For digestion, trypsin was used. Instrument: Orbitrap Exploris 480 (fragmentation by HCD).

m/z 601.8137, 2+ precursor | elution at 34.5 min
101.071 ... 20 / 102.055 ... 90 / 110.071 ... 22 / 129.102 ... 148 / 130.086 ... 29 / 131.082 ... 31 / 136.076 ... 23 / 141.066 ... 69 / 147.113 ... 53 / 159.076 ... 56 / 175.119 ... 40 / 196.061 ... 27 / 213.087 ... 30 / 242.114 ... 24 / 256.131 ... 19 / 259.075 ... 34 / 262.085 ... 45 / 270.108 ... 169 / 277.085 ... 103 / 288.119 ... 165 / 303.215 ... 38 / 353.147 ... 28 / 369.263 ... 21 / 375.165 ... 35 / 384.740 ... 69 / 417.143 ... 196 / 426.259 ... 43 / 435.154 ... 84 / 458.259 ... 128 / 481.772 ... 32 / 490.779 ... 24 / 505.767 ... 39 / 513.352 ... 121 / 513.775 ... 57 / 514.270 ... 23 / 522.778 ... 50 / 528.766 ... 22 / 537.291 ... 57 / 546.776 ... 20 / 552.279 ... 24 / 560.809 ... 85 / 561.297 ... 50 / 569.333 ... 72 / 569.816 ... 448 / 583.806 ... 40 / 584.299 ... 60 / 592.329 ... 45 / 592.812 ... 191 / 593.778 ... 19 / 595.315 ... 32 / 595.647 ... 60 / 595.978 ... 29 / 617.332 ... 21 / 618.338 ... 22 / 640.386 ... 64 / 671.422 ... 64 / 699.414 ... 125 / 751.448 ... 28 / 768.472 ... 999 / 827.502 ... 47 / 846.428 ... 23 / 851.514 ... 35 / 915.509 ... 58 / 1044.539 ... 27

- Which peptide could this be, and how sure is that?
  GTEM(+15.99)PASPIRK (99%)

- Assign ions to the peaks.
  102.055 = imm E, 129.102 = y1-H2O, 130.086 = y1-NH3, 131.082 = a2, 141.066 = b2-H2O, 147.113 = y1, 159.076 = b2, 256.131 = internal PAS, 259.075 = internal EM(+15.99)-H2O, 270.108 = b3-H2O, 277.085 = internal EM(+15.99), 288.119 = b3, 303.215 = y2, 384.740 = y7(2+), 417.143 = b4-H2O, 426.259 = y8-CH4SO(2+), 435.154 = b4, 458.259 = y8(2+), 490.779 = y9-CH4SO(2+), 513.352 = y4, 513.775 = y9-H2O(2+), 514.270 = y9-NH3(2+), 522.778 = y9(2+), 528.766 = b10(2+), 569.816 = p-CH4SO(2+), 592.812 = p-H2O(2+), 671.422 = y6, 751.448 = y7-NH3, 768.472 = y7, 851.514 = y8-CH4SO, 915.509 = y8, 1044.539 = y9

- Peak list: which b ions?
  b2, b3, b4 and b10.